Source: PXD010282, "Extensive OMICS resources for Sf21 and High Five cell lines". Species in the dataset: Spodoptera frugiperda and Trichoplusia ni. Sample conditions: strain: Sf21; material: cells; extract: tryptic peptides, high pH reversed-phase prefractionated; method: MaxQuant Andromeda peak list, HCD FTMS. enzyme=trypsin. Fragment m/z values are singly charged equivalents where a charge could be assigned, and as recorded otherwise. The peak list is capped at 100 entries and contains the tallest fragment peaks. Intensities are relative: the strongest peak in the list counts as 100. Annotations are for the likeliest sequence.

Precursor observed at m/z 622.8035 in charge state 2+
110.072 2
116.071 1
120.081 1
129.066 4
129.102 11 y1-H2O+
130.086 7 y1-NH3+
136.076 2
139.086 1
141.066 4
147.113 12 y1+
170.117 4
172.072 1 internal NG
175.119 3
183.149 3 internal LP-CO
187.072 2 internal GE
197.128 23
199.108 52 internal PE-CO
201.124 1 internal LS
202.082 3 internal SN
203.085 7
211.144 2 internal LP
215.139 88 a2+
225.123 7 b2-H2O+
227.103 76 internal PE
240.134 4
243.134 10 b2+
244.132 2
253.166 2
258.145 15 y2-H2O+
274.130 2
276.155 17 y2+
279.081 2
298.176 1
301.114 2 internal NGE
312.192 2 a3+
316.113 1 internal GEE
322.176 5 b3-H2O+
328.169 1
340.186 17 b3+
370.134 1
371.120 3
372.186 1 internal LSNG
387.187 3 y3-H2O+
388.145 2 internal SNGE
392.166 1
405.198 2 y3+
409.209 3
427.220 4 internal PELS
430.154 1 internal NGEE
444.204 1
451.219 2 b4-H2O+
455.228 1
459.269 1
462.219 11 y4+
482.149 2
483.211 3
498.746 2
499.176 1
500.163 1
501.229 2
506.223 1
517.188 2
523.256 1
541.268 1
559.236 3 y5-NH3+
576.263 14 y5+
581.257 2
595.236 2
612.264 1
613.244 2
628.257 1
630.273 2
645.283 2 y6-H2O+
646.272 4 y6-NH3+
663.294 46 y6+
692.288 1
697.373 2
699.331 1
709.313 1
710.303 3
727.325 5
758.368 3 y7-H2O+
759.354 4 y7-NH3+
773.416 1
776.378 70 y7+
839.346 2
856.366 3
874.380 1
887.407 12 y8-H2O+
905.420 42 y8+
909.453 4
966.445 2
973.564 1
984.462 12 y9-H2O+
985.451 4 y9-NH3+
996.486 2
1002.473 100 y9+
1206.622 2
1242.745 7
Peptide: ELPELSNGEEK - 0.99
Molecular formula: C52H85N13O22
Calculated monoisotopic mass: 1243.5932 Da
Bonds covered: 9 of 10
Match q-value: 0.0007